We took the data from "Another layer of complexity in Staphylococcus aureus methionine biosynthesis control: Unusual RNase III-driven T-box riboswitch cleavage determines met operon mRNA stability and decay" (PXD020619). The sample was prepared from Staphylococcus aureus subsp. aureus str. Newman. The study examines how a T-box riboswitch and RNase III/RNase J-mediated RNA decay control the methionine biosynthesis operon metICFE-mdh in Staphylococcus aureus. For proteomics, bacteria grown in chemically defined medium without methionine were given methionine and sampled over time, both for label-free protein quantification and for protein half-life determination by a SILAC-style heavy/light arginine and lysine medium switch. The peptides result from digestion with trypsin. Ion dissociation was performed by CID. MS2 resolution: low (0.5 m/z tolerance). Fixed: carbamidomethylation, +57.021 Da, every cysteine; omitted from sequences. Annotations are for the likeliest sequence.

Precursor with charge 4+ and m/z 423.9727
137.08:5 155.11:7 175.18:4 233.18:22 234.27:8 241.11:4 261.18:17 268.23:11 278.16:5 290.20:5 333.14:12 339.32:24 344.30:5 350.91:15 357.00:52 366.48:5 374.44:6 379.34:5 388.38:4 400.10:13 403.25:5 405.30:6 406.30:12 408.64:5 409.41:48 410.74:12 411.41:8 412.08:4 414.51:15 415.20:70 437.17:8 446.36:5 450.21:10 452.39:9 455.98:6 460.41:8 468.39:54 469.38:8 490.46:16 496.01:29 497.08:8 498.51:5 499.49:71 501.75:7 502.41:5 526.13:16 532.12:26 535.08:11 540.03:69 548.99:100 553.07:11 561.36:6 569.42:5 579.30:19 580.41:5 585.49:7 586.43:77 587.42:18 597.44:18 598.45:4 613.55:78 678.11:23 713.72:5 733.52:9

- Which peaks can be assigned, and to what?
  [(155.11, "y1"), (268.23, "y2"), (339.32, "y3"), (468.39, "y4"), (597.44, "y5"), (532.12, "y13+++"), (455.98, "b7++"), (499.49, "b8++"), (548.99, "b9++"), (613.55, "b10++"), (409.41, "b10+++"), (678.11, "b11++"), (452.39, "b11+++"), (579.30, "y5-H2O"), (490.46, "b8-H2O++"), (540.03, "b9-H2O++"), (469.38, "y4 M+1"), (598.45, "y5 M+1")]

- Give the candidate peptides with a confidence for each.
  VDR(+10.01)TQHYSVEEAIK(+8.01) (0.99)

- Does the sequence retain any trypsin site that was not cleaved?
  Missed cleavages: none.

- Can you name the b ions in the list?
  b7, b8, b9, b10 and b11.

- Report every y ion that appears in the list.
  y1, y2, y3, y4, y5 and y13.

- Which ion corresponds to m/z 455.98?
  The peak at m/z 455.98 belongs to b7++, i.e. the first 7 residues (VDRTQHY), charge 2+.